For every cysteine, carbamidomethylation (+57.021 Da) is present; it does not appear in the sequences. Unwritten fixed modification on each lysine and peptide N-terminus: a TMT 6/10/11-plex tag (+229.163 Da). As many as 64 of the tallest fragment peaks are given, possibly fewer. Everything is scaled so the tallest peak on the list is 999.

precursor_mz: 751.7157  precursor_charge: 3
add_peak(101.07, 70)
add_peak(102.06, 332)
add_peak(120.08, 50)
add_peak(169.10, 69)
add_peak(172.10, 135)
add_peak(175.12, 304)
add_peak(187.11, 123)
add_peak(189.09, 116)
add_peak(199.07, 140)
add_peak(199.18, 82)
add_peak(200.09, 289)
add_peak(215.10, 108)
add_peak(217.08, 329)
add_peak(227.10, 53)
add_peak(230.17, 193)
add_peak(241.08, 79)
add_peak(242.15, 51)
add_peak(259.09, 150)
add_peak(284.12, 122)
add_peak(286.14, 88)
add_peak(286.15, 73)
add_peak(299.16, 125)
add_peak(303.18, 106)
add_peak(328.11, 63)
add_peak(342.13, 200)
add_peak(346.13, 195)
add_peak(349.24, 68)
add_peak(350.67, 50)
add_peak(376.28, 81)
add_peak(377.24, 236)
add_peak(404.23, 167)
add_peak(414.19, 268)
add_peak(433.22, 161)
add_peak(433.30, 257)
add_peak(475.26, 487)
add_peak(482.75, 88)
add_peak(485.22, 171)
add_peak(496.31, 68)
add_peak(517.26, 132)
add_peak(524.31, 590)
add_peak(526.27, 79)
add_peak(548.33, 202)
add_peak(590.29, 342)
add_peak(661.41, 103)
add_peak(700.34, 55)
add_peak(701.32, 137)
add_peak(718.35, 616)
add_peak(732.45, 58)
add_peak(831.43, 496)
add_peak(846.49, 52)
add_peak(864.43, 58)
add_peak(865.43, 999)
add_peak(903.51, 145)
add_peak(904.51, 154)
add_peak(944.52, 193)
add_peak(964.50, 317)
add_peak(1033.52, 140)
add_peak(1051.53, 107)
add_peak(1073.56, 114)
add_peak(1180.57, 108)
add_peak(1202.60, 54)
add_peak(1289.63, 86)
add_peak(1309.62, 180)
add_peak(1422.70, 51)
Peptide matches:
1. FFPEDVSEELIQDATQR	near certain, 99%
Chemical formula: C97[13C]4H154N23[15N]O34
Calculated mass: 2252.1164 Da
Precursor mass error: +3.9 ppm
Matched intensity: 75%
Source protein: Moesin a (MSN, A0A669F777)
Neutral mass: 2252.125 Da
Order not fixed by the main ion series: P3-D5
Explained peaks: {"865.43": "b5", "718.35": "y6", "524.31": "b2", "831.43": "y7", "475.26": "y4", "590.29": "y5", "102.06": "imm(E)", "217.08": "internal SE", "964.50": "b6", "175.12": "y1", "377.24": "b1", "342.13": "internal PED", "346.13": "internal SEE", "944.52": "y8", "230.17": "whole tag", "1309.62": "b9", "404.23": "y3", "259.09": "internal EE", "199.07": "internal SE-H2O", "1033.52": "b7-H2O", "701.32": "y6-NH3", "187.11": "internal VS", "189.09": "internal SE-CO", "1073.56": "y9", "215.10": "internal DV", "1180.57": "b8", "1051.53": "b7", "303.18": "y2", "1289.63": "y11", "241.08": "internal EE-H2O", "286.15": "y2-NH3", "101.07": "imm(Q)", "169.10": "internal VS-H2O", "349.24": "a1", "496.31": "a2", "328.11": "internal SEE-H2O", "700.34": "y6-H2O", "1202.60": "y10", "227.10": "internal PE", "1422.70": "b10", "242.15": "internal IQ", "350.67": "y6-H2O²⁺", "120.08": "imm(F)"}

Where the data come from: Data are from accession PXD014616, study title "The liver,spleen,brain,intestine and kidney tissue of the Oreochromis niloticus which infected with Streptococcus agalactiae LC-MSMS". The specimen is from Oreochromis niloticus niloticus. Nile tilapia were infected with a virulent Streptococcus agalactiae strain (HN016) or its attenuated passage-derived strain (YM001), alongside uninfected controls, to study how the pathogen causes acute meningitis. Host tissues were analysed by TMT-labelled quantitative proteomics with high-pH peptide fractionation. Conditions of this sample: fraction: 5. The protein sample was treated with trypsin for digestion. MS2 spectra: HCD, acquired on Q Exactive.